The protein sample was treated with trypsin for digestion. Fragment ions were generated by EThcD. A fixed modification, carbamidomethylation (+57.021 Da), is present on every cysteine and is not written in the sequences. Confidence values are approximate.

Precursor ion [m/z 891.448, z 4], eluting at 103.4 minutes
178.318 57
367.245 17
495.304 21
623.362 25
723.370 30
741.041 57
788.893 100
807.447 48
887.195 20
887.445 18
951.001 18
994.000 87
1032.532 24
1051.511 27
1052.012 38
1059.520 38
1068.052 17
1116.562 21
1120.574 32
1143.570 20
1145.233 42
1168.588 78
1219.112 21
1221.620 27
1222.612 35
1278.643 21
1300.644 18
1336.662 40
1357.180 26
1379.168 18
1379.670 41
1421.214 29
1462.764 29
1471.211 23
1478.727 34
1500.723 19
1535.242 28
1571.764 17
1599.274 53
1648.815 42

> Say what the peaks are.
1143.570 → y10
994.000 → y18²⁺
1571.764 → y30²⁺
1500.723 → z14
1051.511 → z19²⁺
1222.612 → z23²⁺
1379.168 → z26²⁺ +DPT
1471.211 → z28²⁺ +SP
1535.242 → z29²⁺ +Q
723.370 → b15²⁺
788.893 → b16²⁺ +M
1116.562 → b22²⁺
367.245 → c3 +VIH
495.304 → c5 +AG
623.362 → c6 +Q
807.447 → c8 +SP
1120.574 → c11 +DPT
1221.620 → c12 +T
1278.643 → c13 +G
1462.764 → c15 +AL
951.001 → c19²⁺
1032.532 → c20²⁺ +Y
1068.052 → c21²⁺ +A
1168.588 → c23²⁺ +NS
1219.112 → c24²⁺ +T
1300.644 → c25²⁺ +Y
1357.180 → c26²⁺ +L
1421.214 → c27²⁺ +Q
1478.727 → c28²⁺ +D
1599.274 → c31²⁺ +SPG
1648.815 → c32²⁺ +V
1145.233 → c33³⁺ +H
887.445 → b9-H2O
887.195 → parent-NH3⁴⁺
1052.012 → z19²⁺+i
1379.670 → z26²⁺+i

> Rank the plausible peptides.
VIHAGQSPDPTTGALMPPIYANSTYLQDSPGVHK
Conf.: 0.99

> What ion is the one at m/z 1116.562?
m/z 1116.562 is labelled b22²⁺, which refers to the first 22 residues (VIHAGQSPDPTTGALMPPIYAN), charge 2+.